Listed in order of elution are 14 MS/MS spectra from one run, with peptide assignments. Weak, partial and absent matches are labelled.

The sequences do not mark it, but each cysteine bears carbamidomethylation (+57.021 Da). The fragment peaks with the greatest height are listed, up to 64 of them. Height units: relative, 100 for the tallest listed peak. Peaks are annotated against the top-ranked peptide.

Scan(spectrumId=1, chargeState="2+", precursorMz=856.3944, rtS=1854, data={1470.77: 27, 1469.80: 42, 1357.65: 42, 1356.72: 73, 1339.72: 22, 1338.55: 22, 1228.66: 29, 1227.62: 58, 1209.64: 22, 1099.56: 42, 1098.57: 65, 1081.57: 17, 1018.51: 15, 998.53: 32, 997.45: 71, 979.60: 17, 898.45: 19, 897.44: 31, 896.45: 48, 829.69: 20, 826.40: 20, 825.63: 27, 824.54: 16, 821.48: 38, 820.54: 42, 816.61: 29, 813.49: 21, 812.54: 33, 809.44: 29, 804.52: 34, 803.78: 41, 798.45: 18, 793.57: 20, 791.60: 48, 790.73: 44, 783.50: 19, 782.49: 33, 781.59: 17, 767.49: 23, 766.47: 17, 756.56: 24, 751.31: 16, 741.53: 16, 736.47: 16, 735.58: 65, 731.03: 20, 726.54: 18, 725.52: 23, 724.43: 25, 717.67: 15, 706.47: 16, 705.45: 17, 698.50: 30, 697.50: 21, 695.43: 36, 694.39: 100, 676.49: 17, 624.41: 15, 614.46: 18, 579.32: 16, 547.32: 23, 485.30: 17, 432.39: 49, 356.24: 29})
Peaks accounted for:
y3 +REK	432.39
y4 +D	547.32
y5 +F	694.39
y6 +D	809.44
y7 +S	896.45
y8 +T	997.45
y9 +T	1098.57
y10 +E	1227.62
y11 +E	1356.72
y12 +I	1469.80
y12(2+)	735.58
b3 +NQI	356.24
b4 +E	485.30
b9	1018.51
y5-18	676.49
y9-17	1081.57
y10-18	1209.64
b6-18	697.50
b7-18	798.45
b5 or y10(2+)	614.46
y5 isotope	695.43
y7 isotope	897.44
y8 isotope	998.53
y9 isotope	1099.56
y10 isotope	1228.66
y11 isotope	1357.65
y12 isotope	1470.77
Possible peptides:
- NQIEETTSDFDREK, 0.99
Bond coverage: 10 of 13

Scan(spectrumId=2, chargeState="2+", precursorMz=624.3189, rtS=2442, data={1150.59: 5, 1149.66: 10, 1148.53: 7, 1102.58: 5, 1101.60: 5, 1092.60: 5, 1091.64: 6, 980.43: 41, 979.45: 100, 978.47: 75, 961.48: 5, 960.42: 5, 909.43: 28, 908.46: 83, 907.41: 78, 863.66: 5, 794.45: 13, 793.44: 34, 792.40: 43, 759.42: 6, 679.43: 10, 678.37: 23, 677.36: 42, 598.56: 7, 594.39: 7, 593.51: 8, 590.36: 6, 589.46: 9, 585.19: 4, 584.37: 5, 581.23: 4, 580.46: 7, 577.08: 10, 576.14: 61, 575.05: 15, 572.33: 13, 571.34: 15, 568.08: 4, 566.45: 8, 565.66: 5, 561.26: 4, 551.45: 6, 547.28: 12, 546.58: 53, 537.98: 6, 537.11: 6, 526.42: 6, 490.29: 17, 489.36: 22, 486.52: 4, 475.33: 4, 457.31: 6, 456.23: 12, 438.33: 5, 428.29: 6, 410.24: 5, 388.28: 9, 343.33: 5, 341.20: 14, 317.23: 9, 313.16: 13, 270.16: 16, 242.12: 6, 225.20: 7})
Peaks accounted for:
y3 +GLK	317.23
y4 +A	388.28
y5 +T	489.36
y7 +GM	677.36
y8 +D	792.40
y9 +D	907.41
y10 +A	978.47
y11 +I	1091.64
y11(2+)	546.58
y12 +G	1148.53
y12(2+)	575.05
b3 +VGI	270.16
b4 +A	341.20
b5 +D	456.23
b6 +D	571.34
b8 +GM	759.42
b12	1101.60
y10-17	961.48
b5-18	438.33
a4	313.16
a5	428.29
y7 isotope	678.37
Possible peptides:
- VGIADDGMTAGLK, 0.99
Bond coverage: 10 of 12

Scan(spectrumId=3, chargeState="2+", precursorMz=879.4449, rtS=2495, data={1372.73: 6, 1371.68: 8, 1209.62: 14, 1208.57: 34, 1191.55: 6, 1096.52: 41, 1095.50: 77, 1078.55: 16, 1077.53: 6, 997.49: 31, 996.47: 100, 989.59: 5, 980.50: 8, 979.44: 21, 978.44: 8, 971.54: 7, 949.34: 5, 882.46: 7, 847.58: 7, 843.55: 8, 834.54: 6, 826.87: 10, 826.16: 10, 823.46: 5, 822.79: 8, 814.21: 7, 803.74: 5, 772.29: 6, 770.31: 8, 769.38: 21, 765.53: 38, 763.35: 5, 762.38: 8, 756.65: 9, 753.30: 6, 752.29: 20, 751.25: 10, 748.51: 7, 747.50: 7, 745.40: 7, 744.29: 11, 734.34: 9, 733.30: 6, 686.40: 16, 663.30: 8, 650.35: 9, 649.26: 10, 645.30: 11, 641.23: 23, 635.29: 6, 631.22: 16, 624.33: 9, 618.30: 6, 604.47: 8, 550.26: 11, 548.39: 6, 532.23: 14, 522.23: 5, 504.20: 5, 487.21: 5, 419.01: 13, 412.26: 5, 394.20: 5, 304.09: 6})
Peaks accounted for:
y3 +QHK	412.26
y5 +ND	641.23
y6 +Q	769.38
y7 +L	882.46
y8 +N	996.47
y9 +V	1095.50
y9(2+)	548.39
y10 +I	1208.57
y11 +Y	1371.68
y11(2+)	686.40
y13(2+) +GT	765.53
y14(2+) +D	822.79
b5	550.26
b6 +I	663.30
b7 +V	762.38
b9 +NL	989.59
y3-18	394.20
y5-17	624.33
y6-18	751.25
y6-17	752.29
y8-18	978.44
y8-17	979.44
y9-18	1077.53
y9-17	1078.55
y10-17	1191.55
b5-18	532.23
b6-18	645.30
b7-18	744.29
b9-18	971.54
a5	522.23
a6	635.29
a7	734.34
y6-17 isotope	753.30
y6 isotope	770.31
y8-17 isotope	980.50
y8 isotope	997.49
y9 isotope	1096.52
y10 isotope	1209.62
y11 isotope	1372.73
Possible peptides:
- IDGTYIVNLQNDQHK, 0.99
Bond coverage: 10 of 14

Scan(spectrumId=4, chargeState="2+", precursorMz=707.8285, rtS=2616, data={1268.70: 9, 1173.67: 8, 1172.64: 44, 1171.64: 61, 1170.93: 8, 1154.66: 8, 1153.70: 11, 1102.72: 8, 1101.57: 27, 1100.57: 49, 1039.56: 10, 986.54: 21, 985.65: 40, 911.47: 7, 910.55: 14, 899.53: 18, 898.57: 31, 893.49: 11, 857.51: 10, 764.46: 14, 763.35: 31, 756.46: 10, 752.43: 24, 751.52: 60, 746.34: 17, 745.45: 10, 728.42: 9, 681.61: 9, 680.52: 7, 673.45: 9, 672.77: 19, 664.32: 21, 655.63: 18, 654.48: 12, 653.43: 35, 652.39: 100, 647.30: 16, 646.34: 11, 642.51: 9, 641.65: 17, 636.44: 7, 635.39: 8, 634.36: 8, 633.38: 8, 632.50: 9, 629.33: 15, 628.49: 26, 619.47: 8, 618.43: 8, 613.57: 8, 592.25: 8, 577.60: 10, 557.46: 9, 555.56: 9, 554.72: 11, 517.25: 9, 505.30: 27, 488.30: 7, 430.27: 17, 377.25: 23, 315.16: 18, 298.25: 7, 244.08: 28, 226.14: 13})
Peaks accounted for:
y3 +TEK	377.25
y4 +Q	505.30
y5 +F	652.39
y6 +V	751.52
y7 +F	898.57
y8 +S	985.65
y9 +D	1100.57
y10 +A	1171.64
b2 +NE	244.08
b3 +A	315.16
b4 +D	430.27
b5 +S	517.25
b6 +F	664.32
b7 +V	763.35
b8 +F	910.55
b11 +QTE	1268.70
y4-17	488.30
y5-17	635.39
b2-18	226.14
b3-17	298.25
b6-18	646.34
b6-17	647.30
b7-18	745.45
b7-17	746.34
b8-17	893.49
y5 isotope	653.43
y6 isotope	752.43
b7 isotope	764.46
y7 isotope	899.53
b8 isotope	911.47
y8 isotope	986.54
y9 isotope	1101.57
y10 isotope	1172.64
Possible peptides:
- NEADSFVFQTEK, 0.99
Bond coverage: 9 of 11

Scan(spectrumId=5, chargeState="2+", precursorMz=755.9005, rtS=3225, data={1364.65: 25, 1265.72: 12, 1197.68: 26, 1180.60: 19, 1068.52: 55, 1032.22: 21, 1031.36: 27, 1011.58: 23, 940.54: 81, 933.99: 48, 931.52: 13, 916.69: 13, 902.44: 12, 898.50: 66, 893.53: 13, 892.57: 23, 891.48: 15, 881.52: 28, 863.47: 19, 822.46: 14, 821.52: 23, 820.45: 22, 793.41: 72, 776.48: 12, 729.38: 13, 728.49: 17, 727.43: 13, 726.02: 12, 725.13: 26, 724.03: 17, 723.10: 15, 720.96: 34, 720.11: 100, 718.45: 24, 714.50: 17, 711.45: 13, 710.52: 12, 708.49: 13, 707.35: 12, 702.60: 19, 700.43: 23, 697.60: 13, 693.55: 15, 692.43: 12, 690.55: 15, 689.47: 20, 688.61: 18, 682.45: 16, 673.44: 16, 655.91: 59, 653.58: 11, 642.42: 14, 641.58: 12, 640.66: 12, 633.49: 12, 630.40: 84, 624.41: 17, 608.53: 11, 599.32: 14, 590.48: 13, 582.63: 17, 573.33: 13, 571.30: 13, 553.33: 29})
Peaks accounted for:
y5	573.33
y6 +G	630.40
y7 +Y	793.41
y8 +F	940.54
y9 +A	1011.58
y10 +G	1068.52
y11 +E	1197.68
y11(2+)	599.32
y12(2+) +I	655.91
b6	571.30
b7 +F	718.45
b8 +Y	881.52
b12	1265.72
b13 +V	1364.65
y7-17	776.48
y11-17	1180.60
b6-18	553.33
b7-18	700.43
b8-18	863.47
Possible peptides:
- SIIEGAFYGNNVVK, 0.99
Bond coverage: 10 of 13

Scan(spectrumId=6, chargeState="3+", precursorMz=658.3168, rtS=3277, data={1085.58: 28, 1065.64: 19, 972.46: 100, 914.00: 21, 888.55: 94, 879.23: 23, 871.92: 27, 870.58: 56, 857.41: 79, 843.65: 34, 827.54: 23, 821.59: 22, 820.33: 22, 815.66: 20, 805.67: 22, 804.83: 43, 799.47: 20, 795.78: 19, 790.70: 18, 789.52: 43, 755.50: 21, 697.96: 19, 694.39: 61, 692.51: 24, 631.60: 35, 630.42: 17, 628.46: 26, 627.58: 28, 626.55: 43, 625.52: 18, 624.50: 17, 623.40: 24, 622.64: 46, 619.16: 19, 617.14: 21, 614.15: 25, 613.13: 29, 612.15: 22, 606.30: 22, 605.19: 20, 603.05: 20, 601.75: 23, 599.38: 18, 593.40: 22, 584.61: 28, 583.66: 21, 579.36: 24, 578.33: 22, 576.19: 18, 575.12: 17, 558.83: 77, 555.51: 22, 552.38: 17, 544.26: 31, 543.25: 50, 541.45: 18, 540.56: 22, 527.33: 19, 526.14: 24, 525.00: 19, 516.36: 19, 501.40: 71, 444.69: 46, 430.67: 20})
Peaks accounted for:
y5	579.36
y6 +D	694.39
y7 +Y	857.41
y8 +D	972.46
y9 +L	1085.58
y9(2+)	543.25
y15(2+)	827.54
b4	516.36
b7 +TGD	789.52
b8 +V	888.55
b8(2+)	444.69
b9(2+) +L	501.40
b10(2+) +D	558.83
b12(2+) +YD	697.96
b13(2+) +D	755.50
b14(2+) +V	804.83
b15(2+) +M	870.58
b16(2+) +S	914.00
b5-18	599.38
b7 isotope	790.70
Possible peptides:
- YRPVTGDVLDYDDVMSK, 0.99
Bond coverage: 12 of 16

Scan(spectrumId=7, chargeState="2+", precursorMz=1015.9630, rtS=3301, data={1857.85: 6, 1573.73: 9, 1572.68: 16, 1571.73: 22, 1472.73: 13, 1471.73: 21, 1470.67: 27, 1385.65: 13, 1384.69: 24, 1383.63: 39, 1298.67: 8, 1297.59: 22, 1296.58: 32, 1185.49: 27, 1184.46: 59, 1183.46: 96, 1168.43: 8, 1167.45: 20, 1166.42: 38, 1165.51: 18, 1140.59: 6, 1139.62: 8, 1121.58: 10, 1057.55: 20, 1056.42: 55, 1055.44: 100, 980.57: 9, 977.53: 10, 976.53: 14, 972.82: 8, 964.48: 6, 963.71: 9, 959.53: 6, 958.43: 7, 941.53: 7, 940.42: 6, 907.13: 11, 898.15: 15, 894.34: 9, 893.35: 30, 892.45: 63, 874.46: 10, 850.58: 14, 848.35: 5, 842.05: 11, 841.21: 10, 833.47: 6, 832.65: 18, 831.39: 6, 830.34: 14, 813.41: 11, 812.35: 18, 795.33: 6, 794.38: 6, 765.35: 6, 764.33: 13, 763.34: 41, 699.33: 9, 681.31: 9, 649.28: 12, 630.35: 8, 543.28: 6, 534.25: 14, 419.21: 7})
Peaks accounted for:
y3 +LMR	419.21
y4 +D	534.25
y5 +D	649.28
y6 +N	763.34
y7 +E	892.45
y8 +Y	1055.44
y9 +Q	1183.46
y10 +I	1296.58
y11 +S	1383.63
y12 +S	1470.67
y13 +T	1571.73
y14(2+) +Q	850.58
y15(2+) +I	907.13
b8	848.35
b9 +Q	976.53
b10 +Y	1139.62
y7-18	874.46
y9-18	1165.51
y15-18(2+)	898.15
y16-18(2+)	941.53
b5-18	543.28
b6-18	630.35
b8-18	830.34
b9-18	958.43
b10-18	1121.58
y6 isotope	764.33
y7 isotope	893.35
b9 isotope	977.53
y8 isotope	1056.42
b10 isotope	1140.59
y9 isotope	1184.46
y10 isotope	1297.59
y11 isotope	1384.69
y12 isotope	1471.73
y13 isotope	1572.68
Possible peptides:
- MSIQTSSIQYENDDLMR, 0.99
Bond coverage: 13 of 16

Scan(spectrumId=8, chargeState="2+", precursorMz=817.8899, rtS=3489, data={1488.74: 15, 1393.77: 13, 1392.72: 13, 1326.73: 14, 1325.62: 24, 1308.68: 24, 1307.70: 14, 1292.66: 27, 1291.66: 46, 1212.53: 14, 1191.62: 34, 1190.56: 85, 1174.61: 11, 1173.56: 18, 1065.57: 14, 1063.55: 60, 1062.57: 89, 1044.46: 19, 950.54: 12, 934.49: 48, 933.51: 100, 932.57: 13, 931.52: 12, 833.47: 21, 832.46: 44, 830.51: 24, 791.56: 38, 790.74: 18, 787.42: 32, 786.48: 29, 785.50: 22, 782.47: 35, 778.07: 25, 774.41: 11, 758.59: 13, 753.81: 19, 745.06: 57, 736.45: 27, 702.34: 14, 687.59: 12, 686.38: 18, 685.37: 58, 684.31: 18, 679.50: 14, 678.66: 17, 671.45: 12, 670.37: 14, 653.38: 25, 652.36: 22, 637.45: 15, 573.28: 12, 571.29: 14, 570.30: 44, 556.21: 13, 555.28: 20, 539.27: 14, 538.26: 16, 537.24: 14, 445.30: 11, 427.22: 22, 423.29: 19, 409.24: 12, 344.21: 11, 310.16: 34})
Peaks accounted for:
y2 +YK	310.16
y3 +I	423.29
y4 +F	570.30
y5 +D	685.37
y6 +F	832.46
y7 +T	933.51
y8 +E	1062.57
y9 +Q	1190.56
y10 +T	1291.66
y11 +T	1392.72
y12(2+) +N	753.81
b4	344.21
b5 +T	445.30
b6 +Q	573.28
b7 +E	702.34
b9 +TF	950.54
b10 +D	1065.57
b11 +F	1212.53
b12 +I	1325.62
y9-17	1173.56
b5-18	427.22
b6-18	555.28
b7-18	684.31
b12-18	1307.70
b12-17	1308.68
b13 or y12-18	1488.74
y4 isotope	571.29
y5 isotope	686.38
y6 isotope	833.47
y7 isotope	934.49
y8 isotope	1063.55
y9-17 isotope	1174.61
y9 isotope	1191.62
y10 isotope	1292.66
b12 isotope	1326.73
y11 isotope	1393.77
Possible peptides:
- GANTTQETFDFIYK, 0.99
Bond coverage: 11 of 13

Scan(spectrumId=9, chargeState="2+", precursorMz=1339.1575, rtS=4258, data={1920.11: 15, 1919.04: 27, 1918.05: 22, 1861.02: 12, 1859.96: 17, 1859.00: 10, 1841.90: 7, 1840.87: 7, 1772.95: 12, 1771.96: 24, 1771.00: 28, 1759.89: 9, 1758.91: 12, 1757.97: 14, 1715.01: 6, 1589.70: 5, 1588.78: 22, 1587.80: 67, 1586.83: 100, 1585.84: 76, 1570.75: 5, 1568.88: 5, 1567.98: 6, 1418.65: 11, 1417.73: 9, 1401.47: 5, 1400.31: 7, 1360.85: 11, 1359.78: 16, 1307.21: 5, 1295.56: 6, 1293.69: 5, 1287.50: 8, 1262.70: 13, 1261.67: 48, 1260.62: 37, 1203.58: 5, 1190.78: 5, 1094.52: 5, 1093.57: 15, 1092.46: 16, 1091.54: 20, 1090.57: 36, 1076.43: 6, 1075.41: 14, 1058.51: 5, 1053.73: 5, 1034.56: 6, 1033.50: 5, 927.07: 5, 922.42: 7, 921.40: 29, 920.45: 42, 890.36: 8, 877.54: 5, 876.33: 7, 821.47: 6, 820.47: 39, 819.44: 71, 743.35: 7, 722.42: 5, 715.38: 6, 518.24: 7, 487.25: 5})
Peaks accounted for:
y5	518.24
y7 +GF	722.42
y8 +P	819.44
y9 +T	920.45
y10 +I	1033.50
y11 +G	1090.57
y12 +L	1203.58
y13 +G	1260.62
y14 +V	1359.78
y16 +PE	1585.84
y18 +GQ	1771.00
y19 +F	1918.05
b10	1092.46
b13 +PEV	1417.73
b17	1757.97
b18 +T	1859.00
y16-18	1567.98
b7-17	743.35
b8-17	890.36
b10-17	1075.41
b15-17	1570.75
b18-18	1840.87
y8 isotope	820.47
y9 isotope	921.40
b10-17 isotope	1076.43
y11 isotope	1091.54
y14 isotope	1360.85
b17 isotope	1758.91
y18 isotope	1771.96
y19 isotope	1919.04
Possible peptides:
- ICSDNAVFGQPEVGLGITPGFGGTQR, 0.90
Bond coverage: 12 of 25

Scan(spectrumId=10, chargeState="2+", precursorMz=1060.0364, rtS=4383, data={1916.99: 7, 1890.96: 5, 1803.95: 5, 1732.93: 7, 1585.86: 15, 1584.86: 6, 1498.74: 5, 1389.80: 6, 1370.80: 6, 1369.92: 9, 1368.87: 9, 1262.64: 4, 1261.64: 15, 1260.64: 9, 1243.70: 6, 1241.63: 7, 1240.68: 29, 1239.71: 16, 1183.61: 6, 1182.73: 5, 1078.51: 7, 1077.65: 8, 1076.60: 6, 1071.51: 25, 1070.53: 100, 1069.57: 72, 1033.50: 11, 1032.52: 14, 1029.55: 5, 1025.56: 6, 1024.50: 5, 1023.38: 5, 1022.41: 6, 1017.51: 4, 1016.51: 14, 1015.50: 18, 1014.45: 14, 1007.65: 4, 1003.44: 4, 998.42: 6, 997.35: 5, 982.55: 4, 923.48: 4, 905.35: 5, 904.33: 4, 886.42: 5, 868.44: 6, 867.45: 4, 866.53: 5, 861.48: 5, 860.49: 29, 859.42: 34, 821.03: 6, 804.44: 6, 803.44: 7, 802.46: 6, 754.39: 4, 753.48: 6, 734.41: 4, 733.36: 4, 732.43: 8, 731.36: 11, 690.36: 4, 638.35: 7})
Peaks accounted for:
y7	731.36
y8 +A	802.46
y9 +G	859.42
y11 +PI	1069.57
y12 +L	1182.73
y13 +G	1239.71
y14 +E	1368.87
y16 +SE	1584.86
y17(2+) +F	866.53
b12	1260.64
b10-18	1032.52
b12-17	1243.70
y14 isotope	1369.92
Possible peptides:
- TQSAFSEEGLPIGAGLEDLGK, 0.90
Bond coverage: 9 of 20

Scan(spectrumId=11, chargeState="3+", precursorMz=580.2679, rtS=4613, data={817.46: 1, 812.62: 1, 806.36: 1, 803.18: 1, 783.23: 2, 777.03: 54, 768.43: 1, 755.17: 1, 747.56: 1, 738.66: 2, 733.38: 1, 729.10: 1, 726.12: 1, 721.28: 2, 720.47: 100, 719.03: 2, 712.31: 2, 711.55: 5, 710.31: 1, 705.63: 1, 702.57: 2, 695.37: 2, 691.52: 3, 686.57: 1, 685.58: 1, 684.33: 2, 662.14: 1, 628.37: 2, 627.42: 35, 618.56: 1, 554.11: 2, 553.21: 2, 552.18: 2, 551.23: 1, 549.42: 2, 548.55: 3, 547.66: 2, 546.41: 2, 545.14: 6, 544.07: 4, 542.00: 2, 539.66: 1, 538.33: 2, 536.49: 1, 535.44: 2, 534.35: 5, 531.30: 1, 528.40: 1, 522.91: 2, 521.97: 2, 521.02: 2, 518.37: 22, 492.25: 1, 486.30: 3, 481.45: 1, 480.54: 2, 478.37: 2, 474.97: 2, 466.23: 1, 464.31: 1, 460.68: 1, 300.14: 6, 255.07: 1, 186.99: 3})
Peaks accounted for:
y5	691.52
y8(2+) +FND	534.35
y10(2+) +DA	627.42
y11(2+) +W	720.47
y12(2+) +L	777.03
y12(3+)	518.37
b2 +DA	186.99
b3 +L	300.14
b4 +W	486.30
Possible peptides:
- DALWDAFNDYHMIK, 0.99
Bond coverage: 5 of 13

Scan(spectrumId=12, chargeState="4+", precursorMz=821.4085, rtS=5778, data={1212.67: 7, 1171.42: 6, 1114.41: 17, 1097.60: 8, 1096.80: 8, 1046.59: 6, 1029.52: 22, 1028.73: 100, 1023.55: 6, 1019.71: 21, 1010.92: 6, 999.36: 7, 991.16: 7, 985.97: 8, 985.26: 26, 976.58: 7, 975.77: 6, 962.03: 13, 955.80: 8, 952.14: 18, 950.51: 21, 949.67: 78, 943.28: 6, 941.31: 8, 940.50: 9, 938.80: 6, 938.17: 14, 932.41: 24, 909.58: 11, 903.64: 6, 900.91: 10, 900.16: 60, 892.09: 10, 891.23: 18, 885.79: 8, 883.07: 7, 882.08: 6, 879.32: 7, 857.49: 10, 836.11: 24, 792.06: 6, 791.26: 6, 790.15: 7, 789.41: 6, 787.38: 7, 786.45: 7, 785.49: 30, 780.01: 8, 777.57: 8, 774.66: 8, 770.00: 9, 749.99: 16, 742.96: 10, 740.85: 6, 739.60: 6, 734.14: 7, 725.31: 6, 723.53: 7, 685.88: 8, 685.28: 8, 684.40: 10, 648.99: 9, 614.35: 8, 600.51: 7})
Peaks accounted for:
y13(2+)	749.99
y14(2+) +A	785.49
y15(2+) +T	836.11
y16(2+) +Q	900.16
y17(2+) +V	949.67
y18(2+) +A	985.26
y19(2+) +S	1028.73
y28(3+)	962.03
b12	1114.41
b18(2+)	857.49
b8-18	725.31
b16(2+) or y21(3+)	742.96
Possible peptides:
- GLTQASANAQDGISAVQTAEGALTEVHDMLQR, 0.90
Bond coverage: 9 of 31

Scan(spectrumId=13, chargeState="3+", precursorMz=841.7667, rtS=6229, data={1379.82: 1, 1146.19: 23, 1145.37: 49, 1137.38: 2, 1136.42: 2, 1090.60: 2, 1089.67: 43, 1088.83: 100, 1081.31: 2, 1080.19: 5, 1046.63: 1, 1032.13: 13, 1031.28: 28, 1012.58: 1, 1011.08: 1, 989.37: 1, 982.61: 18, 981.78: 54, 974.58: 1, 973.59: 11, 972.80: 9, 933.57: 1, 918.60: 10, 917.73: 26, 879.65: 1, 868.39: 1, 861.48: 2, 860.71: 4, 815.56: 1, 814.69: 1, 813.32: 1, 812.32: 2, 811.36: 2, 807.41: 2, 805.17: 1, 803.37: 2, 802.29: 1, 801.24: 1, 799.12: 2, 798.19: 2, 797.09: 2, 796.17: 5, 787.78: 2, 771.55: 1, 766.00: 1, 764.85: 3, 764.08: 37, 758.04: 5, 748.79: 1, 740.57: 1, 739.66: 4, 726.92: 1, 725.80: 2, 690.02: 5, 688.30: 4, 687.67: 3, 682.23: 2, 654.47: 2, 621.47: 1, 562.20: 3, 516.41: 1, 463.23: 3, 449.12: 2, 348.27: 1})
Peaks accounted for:
y5	562.20
y6 +K	690.02
b18(2+)	917.73
b19(2+) +K	981.78
b21(2+) +DV	1088.83
b22(2+) +N	1145.37
b22-18(2+)	1136.42
b19-17(2+) or b19-18(2+)	972.80
y9 or b10	1031.28
Possible peptides:
- VVGVAMFVDLETSSGDIIKDVNSK, 0.45

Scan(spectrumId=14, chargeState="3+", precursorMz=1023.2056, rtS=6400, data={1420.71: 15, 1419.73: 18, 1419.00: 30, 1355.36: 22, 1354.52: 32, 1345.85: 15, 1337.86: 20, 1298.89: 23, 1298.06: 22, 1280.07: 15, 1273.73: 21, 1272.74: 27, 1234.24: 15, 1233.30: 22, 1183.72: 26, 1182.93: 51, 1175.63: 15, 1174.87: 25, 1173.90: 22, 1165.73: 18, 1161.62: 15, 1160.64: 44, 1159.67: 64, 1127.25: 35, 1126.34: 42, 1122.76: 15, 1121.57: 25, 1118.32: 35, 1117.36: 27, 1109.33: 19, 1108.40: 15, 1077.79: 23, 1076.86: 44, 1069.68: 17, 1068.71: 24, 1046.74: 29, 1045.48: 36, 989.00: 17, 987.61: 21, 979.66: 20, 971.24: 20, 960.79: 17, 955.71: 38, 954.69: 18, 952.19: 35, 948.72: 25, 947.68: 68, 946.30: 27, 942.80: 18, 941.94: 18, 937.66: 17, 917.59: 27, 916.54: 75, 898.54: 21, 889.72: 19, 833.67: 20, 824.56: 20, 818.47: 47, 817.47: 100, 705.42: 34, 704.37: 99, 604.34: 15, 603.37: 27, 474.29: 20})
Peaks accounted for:
y4	474.29
y5 +E	603.37
y6 +T	704.37
y7 +L	817.47
y8 +V	916.54
y9 +E	1045.48
y10 +N	1159.67
y11 +L	1272.74
b11	1121.57
b13 +SE	1337.86
b20(2+)	1076.86
b21(2+) +V	1126.34
b22(2+) +L	1182.93
b23(2+) +T	1233.30
b25(2+) +EI	1354.52
b26(2+) +E	1419.00
b17-18(2+)	889.72
b17(2+) or y8-18	898.54
y6 isotope	705.42
y7 isotope	818.47
y8 isotope	917.59
b11 isotope	1122.76
y10 isotope	1160.64
y11 isotope	1273.73
Possible peptides:
- ISRPAALNALNSETLDELNEVLTEIEGR, 0.99
Bond coverage: 12 of 27

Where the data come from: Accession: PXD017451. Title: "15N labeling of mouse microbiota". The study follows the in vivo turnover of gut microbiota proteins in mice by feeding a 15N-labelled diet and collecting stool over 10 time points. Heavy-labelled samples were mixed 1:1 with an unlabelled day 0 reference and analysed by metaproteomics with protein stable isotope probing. Sample details: organism: Mus musculus gut microbiota; material: stool; treatment: 15N-labelled diet; mixture: labelled sample plus unlabelled day 0 reference. The peptides result from digestion with trypsin. The peptide ions were fragmented by CID; the mass spectrometer was LTQ Orbitrap Elite. Fragment tolerance: 0.5 m/z.